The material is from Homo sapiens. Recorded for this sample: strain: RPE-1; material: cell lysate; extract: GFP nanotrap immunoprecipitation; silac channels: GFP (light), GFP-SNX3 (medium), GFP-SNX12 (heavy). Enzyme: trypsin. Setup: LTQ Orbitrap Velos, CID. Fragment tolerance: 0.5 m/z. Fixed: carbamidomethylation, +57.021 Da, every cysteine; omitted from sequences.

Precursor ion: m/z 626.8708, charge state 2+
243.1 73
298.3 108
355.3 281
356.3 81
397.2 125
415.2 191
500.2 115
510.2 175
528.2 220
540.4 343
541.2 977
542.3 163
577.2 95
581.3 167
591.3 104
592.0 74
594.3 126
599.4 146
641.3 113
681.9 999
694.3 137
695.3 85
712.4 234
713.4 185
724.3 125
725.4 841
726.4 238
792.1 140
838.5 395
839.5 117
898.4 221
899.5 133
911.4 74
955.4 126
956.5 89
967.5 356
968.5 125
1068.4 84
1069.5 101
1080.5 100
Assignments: y3 (355.3); y4 (541.2); y6 (725.4); y7 (838.5); y8 (967.5); y9 (1080.5); b4 (415.2); b5 (528.2); b6 (641.3); b7 (712.4); b8 (898.4); b9 (955.4); b10 (1068.4); y5-H2O (594.3); b4-H2O (397.2); b5-H2O (510.2); b7-H2O (694.3); a5 (500.2); y3 isotope (356.3); y4 isotope (542.3); y6 isotope (726.4); y7 isotope (839.5); b8 isotope (899.5); b9 isotope (956.5); y8 isotope (968.5)
Sequence: TAIEILAWGLR[+10.0083] [99%]
Molecular formula: C52[13C]6H95N11[15N]4O15
Monoisotopic mass: 1251.7215 Da
Bonds covered: 9 of 10
Observed mass: 1251.727 Da